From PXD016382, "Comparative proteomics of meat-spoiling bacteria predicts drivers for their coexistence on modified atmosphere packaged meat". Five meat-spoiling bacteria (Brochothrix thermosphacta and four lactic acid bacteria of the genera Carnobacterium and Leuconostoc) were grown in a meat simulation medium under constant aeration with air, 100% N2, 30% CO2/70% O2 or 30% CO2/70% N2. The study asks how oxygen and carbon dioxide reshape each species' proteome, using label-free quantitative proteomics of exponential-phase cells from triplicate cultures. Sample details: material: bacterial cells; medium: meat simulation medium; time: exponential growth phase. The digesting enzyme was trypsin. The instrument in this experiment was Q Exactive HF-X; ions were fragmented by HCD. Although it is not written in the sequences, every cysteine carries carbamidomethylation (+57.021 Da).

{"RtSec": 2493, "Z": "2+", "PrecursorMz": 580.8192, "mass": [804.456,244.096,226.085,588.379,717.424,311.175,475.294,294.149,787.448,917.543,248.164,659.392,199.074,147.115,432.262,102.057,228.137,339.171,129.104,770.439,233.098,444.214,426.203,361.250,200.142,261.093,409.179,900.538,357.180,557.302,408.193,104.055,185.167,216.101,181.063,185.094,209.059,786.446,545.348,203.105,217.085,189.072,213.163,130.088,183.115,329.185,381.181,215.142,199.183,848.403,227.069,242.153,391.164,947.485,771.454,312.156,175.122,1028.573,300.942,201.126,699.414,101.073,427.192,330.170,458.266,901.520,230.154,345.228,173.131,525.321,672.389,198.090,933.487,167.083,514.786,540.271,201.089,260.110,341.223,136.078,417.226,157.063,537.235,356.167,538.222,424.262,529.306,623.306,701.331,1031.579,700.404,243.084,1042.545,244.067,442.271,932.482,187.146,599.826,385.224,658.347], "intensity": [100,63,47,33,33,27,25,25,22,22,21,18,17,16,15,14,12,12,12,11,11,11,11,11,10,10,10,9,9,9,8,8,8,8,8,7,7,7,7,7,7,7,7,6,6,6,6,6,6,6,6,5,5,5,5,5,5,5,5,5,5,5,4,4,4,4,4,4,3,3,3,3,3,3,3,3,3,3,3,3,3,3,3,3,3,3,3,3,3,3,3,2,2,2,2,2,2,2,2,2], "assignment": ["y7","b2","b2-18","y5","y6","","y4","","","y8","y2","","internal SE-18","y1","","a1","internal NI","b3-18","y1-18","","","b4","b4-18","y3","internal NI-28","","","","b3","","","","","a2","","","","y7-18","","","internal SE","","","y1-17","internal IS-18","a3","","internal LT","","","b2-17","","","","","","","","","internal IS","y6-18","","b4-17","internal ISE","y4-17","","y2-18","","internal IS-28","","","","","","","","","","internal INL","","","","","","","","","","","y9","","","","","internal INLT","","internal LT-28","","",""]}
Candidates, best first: {"ENISEINLTK": "high"}
Modifications: none; Theoretical neutral mass: 1159.6085 Da; Error: +13.2 ppm; Backbone bonds with an ion: 9 of 9; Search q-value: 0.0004; Protein: DNA gyrase subunit A (gyrA, A0AAW9K1X2); Location: 7-16; Protein's organism: Carnobacterium maltaromaticum